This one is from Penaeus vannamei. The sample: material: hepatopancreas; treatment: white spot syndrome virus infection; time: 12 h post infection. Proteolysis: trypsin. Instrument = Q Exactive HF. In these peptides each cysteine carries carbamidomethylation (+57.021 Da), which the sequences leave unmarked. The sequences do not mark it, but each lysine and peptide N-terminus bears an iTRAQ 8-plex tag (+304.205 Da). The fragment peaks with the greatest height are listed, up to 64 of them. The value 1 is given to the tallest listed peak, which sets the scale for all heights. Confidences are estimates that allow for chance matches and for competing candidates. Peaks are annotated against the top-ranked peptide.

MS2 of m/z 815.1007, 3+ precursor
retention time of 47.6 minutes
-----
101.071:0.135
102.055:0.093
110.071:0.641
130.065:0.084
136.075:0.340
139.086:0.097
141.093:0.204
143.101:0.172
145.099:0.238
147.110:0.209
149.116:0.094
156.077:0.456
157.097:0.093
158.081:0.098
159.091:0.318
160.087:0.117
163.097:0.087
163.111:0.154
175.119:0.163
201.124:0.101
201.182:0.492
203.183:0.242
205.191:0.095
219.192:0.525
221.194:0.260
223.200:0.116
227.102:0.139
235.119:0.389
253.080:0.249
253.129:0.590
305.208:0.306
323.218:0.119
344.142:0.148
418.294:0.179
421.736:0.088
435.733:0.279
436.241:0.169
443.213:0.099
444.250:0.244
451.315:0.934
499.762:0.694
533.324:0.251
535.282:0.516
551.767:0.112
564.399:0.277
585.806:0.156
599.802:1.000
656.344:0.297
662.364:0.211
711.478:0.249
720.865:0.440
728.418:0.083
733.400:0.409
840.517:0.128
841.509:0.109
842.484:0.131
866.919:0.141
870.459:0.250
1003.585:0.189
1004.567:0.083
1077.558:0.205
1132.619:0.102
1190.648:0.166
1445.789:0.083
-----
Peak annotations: {"451.315": "y1 +K", "564.399": "y2 +L", "711.478": "y3 +F", "840.517": "y4 +E", "1003.585": "y5 +Y", "1132.619": "y6 +E", "1445.789": "y9 +AEL", "418.294": "b1 +L", "533.324": "b2 +D", "662.364": "b3 +E", "733.400": "b4 +A", "870.459": "b5 +H", "435.733": "b5++", "499.762": "b6++ +Q", "535.282": "b7++ +A", "599.802": "b8++ +E", "656.344": "b9++ +L", "720.865": "b10++ +E", "866.919": "b12++ +YE", "443.213": "int AELE", "101.071": "immonium Q", "102.055": "immonium E", "110.071": "immonium H", "136.075": "immonium Y"}
Best hit: LDEAHQAELEYEFLK (prob. 0.99)
Mods: only the fixed ones; Elemental formula: C97[13C]14H171N25[15N]2O34; Cleavages seen: 14 of 14; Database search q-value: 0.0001; Source protein: Centromere/kinetochore protein zw10-like protein (C7M84_000083, A0A423TXK0); Protein positions: 122-136; Specificity: one end was not made by the enzyme